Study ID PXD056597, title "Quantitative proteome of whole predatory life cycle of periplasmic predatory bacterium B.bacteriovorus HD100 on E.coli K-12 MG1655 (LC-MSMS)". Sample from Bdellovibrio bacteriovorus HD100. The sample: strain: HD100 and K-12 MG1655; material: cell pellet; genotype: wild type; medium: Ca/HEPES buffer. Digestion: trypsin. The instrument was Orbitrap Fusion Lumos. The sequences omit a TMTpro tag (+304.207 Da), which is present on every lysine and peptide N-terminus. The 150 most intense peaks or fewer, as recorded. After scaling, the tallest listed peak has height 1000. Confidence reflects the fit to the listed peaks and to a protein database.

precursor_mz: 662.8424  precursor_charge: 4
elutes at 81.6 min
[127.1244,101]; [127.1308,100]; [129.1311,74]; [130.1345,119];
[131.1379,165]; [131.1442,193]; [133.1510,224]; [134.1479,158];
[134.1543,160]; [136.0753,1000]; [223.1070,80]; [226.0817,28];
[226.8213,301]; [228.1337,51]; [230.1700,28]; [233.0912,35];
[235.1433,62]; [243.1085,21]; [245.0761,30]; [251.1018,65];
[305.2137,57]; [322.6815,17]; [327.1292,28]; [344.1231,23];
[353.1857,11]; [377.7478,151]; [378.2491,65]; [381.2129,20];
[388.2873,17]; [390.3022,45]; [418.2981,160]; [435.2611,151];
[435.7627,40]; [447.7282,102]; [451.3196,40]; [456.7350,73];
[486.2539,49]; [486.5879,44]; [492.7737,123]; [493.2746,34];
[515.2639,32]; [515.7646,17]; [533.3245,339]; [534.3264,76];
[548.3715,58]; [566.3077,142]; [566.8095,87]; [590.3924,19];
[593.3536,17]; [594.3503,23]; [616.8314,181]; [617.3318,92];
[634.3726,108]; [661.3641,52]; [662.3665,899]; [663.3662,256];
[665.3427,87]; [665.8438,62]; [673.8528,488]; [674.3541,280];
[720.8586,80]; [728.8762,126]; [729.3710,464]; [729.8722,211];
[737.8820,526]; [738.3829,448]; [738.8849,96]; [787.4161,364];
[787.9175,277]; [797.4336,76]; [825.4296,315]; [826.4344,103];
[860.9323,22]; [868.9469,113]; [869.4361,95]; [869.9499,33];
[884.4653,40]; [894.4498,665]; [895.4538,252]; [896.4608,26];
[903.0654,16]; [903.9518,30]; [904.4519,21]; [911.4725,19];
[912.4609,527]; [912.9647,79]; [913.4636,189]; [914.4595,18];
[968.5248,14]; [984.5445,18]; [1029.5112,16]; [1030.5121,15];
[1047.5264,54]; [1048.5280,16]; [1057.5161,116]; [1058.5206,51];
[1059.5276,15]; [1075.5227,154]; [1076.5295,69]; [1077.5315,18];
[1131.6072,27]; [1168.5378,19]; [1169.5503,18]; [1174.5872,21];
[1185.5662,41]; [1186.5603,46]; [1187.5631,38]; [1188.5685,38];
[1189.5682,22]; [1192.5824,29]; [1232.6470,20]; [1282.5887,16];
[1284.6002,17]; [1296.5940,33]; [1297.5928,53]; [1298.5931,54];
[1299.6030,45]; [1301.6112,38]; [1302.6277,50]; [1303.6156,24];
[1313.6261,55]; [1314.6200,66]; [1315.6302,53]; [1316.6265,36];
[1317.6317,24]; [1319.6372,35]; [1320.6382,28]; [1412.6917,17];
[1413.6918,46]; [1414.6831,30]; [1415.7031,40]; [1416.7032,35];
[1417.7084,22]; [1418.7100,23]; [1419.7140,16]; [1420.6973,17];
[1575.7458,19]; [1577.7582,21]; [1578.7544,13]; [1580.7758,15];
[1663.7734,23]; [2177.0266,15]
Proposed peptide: IDEYSYVQNTFDDFKR, probability 0.99
Molecular formula: C108[13C]14H180N24[15N]4O37 | Intensity explained: 74% | Cleavages seen: 12 of 15 | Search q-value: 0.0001 | Organism: Bdellovibrio bacteriovorus | Measured neutral mass: 2647.340 Da | Stretches of unproven order: E3-Y4, F14-R16
Fragment assignments: 127.1244 reporter; 127.1308 reporter; 129.1311 reporter; 130.1345 reporter; 131.1379 reporter; 131.1442 reporter; 133.1510 reporter; 134.1479 reporter; 134.1543 reporter; 136.0753 imm. Y; 223.1070 int YS-CO; 228.1337 int VQ; 233.0912 int YS-H2O; 243.1085 int QN; 245.0761 int DE; 251.1018 int YS; 305.2137 intact tag; 377.7478 y3++; 378.2491 y3++ iso1; 390.3022 a1+; 418.2981 b1+; 435.2611 y4++; 435.7627 y4++ iso1; 492.7737 y5++; 493.2746 y5++ iso1; 533.3245 b2+; 534.3264 b2+ iso1; 566.3077 y6++; 566.8095 y6++ iso1; 590.3924 y2-NH3+; 616.8314 y7++; 617.3318 y7++ iso1; 634.3726 a3+; 665.3427 y8-NH3++; 665.8438 y8-NH3++ iso1; 673.8528 y8++; 674.3541 y8++ iso1; 728.8762 y9-H2O++; 729.3710 y9-NH3++; 729.8722 y9-NH3++ iso1; 737.8820 y9++; 738.3829 y9++ iso1; 738.8849 y9++ iso2; 787.4161 y10++; 787.9175 y10++ iso1; 797.4336 a4+; 825.4296 b4+; 826.4344 b4+ iso1; 868.9469 y11++; 884.4653 a5+; 894.4498 b5-H2O+; 895.4538 b5-H2O+ iso1; 896.4608 b5-H2O+ iso2; 903.9518 y12-NH3++; 904.4519 y12-NH3++ iso1; 912.4609 b5+; 913.4636 b5+ iso1; 914.4595 b5+ iso2; 984.5445 y5+; 1047.5264 a6+; 1048.5280 a6+ iso1; 1057.5161 b6-H2O+; 1058.5206 b6-H2O+ iso1; 1059.5276 b6-H2O+ iso2; 1075.5227 b6+; 1076.5295 b6+ iso1; 1077.5315 b6+ iso2; 1131.6072 y6+; 1174.5872 b7+; 1232.6470 y7+